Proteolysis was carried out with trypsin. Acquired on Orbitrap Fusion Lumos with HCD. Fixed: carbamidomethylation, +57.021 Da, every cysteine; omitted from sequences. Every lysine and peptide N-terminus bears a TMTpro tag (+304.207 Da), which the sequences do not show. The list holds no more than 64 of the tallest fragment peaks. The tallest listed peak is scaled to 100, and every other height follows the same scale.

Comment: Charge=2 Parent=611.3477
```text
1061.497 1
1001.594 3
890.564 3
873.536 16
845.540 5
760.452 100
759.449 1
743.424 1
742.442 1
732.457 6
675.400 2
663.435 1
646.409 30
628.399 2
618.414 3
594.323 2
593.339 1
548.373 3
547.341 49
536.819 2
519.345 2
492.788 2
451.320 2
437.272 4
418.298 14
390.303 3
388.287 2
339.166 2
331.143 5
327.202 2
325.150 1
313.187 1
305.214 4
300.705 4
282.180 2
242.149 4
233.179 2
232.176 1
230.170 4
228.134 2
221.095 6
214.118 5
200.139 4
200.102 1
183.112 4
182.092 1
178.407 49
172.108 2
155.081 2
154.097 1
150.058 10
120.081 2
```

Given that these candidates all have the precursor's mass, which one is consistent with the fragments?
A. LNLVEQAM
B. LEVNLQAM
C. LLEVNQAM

(B)

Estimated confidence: 99%
Labelled peaks:
y1 150.058
internal QA-CO 172.108
internal QA 200.102
internal NL-CO 200.139
internal VN 214.118
y2 221.095
internal NL 228.134
internal LQ 242.149
whole tag 305.214
internal LQA 313.187
internal VNL 327.202
y3-H2O 331.143
a1 390.303
b1 418.298
a2 519.345
b2 547.341
a3 618.414
b3-H2O 628.399
b3 646.409
a4 732.457
b4-H2O 742.442
b4-NH3 743.424
b4 760.452
a5 845.540
b5 873.536
b6 1001.594